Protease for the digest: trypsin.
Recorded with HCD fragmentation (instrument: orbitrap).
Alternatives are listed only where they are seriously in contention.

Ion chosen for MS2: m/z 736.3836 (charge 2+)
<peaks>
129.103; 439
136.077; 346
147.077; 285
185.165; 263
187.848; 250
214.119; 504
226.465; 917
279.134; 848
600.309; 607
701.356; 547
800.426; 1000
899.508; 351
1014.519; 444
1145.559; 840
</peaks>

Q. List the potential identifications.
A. GGVIMDVVTPEQAR
Confidence in the match: firm

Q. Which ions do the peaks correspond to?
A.
y7: 800.43
y10: 1145.56
y5: 600.31
y6: 701.36
b3: 214.12
y9: 1014.52

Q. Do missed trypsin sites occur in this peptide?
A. The peptide contains none.